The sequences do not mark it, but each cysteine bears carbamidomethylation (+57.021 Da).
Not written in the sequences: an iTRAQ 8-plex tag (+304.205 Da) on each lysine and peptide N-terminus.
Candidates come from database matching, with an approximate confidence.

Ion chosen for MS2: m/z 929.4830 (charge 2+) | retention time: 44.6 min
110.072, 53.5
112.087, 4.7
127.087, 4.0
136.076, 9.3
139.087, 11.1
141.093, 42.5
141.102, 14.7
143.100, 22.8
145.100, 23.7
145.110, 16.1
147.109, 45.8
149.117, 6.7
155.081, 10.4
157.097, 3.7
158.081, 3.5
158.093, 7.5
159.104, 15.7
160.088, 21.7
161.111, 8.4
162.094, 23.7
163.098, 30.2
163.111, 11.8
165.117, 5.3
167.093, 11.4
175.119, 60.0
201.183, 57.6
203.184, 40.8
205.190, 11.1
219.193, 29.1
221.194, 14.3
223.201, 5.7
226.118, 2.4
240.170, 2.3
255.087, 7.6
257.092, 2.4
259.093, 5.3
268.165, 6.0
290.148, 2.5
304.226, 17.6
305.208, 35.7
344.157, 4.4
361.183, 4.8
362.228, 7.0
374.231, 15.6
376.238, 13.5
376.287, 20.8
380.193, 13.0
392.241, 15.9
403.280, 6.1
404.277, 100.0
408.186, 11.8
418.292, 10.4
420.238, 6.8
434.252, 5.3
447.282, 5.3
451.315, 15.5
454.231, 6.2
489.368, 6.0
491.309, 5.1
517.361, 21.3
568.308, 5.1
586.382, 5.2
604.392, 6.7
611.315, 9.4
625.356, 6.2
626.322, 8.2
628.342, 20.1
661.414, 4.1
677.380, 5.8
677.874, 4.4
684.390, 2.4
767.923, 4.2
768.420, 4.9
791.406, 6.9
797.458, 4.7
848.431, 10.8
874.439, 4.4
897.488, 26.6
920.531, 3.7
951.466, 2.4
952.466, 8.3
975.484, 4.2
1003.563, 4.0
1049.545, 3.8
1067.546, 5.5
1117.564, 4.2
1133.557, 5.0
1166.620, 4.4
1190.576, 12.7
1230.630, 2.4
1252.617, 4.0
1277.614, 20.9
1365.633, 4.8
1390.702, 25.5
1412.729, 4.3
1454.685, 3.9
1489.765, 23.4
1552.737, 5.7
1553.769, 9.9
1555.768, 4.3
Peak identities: {"y1+ +R": 175.12, "y2+ +D": 290.15, "y3+ +A": 361.18, "y6+ +PGI": 628.34, "y7+ +Y": 791.41, "y14+": 1454.69, "b1+ +V": 404.28, "b2+ +L": 517.36, "b3+ +S": 604.39, "b4+ +G": 661.41, "b7+ +GTT": 920.53, "b9+ +M[+15.9949]Y": 1230.63, "y1-NH3+": 158.09, "y3-NH3+": 344.16, "y6-NH3+": 611.32, "y8-CH4SO+": 874.44, "y9-CH4SO+": 975.48, "y11-CH4SO+": 1133.56, "y12-CH4SO+": 1190.58, "y13-CH4SO+": 1277.61, "b3-H2O+": 586.38, "b8-CH4SO+": 1003.56, "b8-H2O+": 1049.55, "a1+": 376.29, "a2+": 489.37, "precursor-CH4SO++": 897.49, "int. PGI": 268.17, "int. PGIAD": 454.23, "Imm-R-NH3": 112.09, "Imm-Y": 136.08}
First choice: VLSGGTTM[+15.9949]YPGIADR - 0.99
Calculated mass: 1856.9609 Da; Precursor error: -5.1 ppm; Intensity explained: 30%; Bond coverage: 10 of 14; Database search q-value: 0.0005; Observed mass: 1856.951 Da; Specificity: one end was not made by the enzyme; Order taken from the database: G5-T7, P10-I12

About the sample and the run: The sample analysed here came from Homo sapiens. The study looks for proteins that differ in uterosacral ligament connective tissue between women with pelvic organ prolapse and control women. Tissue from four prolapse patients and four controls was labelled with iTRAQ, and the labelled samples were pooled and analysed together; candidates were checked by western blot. Experimental condition: material: uterosacral ligament connective tissue. For digestion, trypsin was used. Instrument = Q Exactive.